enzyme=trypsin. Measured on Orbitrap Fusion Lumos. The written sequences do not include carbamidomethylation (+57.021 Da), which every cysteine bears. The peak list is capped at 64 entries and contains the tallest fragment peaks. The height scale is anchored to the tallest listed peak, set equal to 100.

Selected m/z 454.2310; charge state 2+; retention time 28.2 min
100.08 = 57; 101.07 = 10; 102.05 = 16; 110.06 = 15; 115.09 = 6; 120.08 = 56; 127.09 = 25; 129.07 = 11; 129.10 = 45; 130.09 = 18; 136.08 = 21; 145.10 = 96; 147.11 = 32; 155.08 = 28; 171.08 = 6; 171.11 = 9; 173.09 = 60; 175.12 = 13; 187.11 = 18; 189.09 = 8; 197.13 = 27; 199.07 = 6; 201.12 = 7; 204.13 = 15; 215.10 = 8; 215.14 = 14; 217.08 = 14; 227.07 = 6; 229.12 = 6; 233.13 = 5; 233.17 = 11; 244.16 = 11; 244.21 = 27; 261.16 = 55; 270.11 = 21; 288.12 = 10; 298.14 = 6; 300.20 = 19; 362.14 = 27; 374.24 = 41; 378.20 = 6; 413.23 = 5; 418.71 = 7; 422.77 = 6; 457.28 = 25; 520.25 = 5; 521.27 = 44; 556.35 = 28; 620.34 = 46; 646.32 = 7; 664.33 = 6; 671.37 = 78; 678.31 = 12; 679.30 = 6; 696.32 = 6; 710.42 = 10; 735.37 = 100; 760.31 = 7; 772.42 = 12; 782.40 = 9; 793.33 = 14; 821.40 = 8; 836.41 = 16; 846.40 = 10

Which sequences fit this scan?
ATDVM(+15.99)IGGK
Confidence: 0.99
Other candidates: none close

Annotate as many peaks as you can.
147.11 -> y1 +K, 204.13 -> y2 +G, 261.16 -> y3 +G, 374.24 -> y4 +I, 521.27 -> y5 +M(+15.99), 620.34 -> y6 +V, 735.37 -> y7 +D, 836.41 -> y8 +T, 418.71 -> y8++, 173.09 -> b2 +AT, 288.12 -> b3 +D, 129.10 -> y1-H2O, 130.09 -> y1-NH3, 187.11 -> y2-NH3, 457.28 -> y5-CH4SO, 556.35 -> y6-CH4SO, 671.37 -> y7-CH4SO, 772.42 -> y8-CH4SO, 155.08 -> b2-H2O, 270.11 -> b3-H2O, 145.10 -> a2, 171.11 -> internal IG, 189.09 -> internal TD-CO, 199.07 -> internal TD-H2O, 215.10 -> internal DV, 217.08 -> internal TD, 362.14 -> internal DVM(+15.99)

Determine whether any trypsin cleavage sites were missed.
Zero missed sites.